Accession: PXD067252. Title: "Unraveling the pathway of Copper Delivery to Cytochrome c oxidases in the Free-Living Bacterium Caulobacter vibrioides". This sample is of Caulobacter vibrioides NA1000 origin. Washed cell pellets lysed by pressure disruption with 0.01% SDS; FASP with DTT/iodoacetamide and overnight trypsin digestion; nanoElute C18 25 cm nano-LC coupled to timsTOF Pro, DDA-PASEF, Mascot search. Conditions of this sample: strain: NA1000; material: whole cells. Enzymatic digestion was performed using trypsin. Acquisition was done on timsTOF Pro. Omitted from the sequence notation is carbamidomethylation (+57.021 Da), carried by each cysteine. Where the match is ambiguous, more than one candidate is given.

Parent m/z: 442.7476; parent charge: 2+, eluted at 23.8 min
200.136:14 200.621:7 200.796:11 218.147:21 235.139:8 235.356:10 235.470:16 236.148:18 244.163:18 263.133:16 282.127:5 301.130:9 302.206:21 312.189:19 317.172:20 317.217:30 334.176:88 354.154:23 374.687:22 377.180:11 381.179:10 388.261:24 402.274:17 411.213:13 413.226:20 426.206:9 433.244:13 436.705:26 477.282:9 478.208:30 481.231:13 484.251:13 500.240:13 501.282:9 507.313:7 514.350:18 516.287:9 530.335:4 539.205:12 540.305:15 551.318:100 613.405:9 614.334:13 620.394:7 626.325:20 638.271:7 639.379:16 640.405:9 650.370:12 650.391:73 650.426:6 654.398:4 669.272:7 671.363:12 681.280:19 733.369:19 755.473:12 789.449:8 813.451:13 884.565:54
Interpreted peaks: {"y2 +AK": 218.147, "y3 +V": 317.217, "y4 +A": 388.261, "y5 +Y": 551.318, "y6 +V": 650.391, "y7 +Y": 813.451, "b3 +AYV": 334.176, "VYAV internal": 433.244}
Sequence: AYVYAVAK - 99%
Mods: none; Formula: C43H65N9O11; Error: +0.3 ppm; Explained intensity: 33%; Cleavages seen: 6 of 7; Taxon: Caulobacter vibrioides